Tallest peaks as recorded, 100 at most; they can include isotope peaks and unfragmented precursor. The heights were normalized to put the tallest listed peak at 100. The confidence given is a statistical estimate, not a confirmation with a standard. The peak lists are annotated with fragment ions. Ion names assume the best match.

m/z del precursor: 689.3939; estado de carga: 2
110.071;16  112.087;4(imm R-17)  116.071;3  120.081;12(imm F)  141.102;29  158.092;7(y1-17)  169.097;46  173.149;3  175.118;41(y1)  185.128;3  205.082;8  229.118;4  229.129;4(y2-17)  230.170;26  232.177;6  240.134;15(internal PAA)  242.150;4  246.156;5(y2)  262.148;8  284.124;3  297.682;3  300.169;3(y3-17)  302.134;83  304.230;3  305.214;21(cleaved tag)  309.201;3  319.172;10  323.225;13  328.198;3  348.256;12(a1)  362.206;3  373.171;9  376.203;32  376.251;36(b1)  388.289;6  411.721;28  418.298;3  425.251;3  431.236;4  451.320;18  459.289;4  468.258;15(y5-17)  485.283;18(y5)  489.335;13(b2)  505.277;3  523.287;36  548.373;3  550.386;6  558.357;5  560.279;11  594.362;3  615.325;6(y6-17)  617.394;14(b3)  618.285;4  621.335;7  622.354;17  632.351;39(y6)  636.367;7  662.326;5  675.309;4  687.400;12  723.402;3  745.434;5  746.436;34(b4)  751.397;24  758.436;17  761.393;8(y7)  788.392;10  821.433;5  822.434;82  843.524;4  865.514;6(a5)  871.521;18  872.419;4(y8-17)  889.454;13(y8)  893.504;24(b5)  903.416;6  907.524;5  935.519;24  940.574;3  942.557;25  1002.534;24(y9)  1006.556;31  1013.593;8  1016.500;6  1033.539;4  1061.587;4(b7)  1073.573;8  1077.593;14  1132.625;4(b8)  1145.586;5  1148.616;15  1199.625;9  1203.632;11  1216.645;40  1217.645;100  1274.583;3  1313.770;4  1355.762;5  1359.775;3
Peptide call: (+304.21)-ALQEFPAAAR
Confidence: 99%
Elemental formula: C56[13C]7H101N15[15N]2O17; Calculated mass: 1376.7737 Da; Matched intensity: 28%; Bond coverage: 8 of 9

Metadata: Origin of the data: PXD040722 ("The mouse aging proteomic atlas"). The specimen is from Mus musculus. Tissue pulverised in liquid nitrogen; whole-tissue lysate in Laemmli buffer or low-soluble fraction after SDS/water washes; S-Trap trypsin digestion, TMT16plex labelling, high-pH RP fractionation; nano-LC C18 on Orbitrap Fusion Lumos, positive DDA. Sample conditions: strain: C57BL/6J; genotype: wild type; mixed in run: ages 6, 15, 24 and 30 months. The protease used was trypsin. Recorded on Orbitrap Fusion Lumos.